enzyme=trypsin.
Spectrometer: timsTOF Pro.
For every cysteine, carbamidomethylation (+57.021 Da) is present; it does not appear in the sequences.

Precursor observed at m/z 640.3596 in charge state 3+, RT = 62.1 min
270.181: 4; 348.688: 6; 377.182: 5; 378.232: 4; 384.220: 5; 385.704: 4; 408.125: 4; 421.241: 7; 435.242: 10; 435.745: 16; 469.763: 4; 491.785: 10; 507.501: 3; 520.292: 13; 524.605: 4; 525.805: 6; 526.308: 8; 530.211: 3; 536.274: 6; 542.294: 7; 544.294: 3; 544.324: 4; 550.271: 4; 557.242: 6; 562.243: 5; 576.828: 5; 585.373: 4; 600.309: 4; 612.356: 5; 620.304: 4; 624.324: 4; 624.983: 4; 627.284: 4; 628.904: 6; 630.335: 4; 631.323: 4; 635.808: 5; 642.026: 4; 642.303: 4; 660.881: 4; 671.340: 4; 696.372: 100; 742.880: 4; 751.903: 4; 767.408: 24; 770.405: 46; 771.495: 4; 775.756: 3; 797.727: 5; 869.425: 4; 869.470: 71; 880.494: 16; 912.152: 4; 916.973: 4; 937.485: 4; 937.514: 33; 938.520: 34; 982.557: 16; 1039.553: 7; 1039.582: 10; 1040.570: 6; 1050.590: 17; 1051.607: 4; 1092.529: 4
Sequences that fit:
  RGQTGQQLLGLAYSALSR (20%)
  RGQTGQQLLLGAYSALSR (15%)
  something else (65%)
Measured neutral mass: 1918.057 Da
Peak annotations for the first candidate:
* 348.688 = y6^2
* 435.242 = b8^2
* 491.785 = b9^2
* 520.292 = b10^2
* 525.805 = y10^2
* 576.828 = b11^2
* 612.356 = b12^2
* 696.372 = y6
* 767.408 = y7
* 869.470 = b8
* 880.494 = y8
* 937.514 = y9
* 938.520 = y9 M+1
* 982.557 = b9
* 1039.553 = b10
* 1050.590 = y10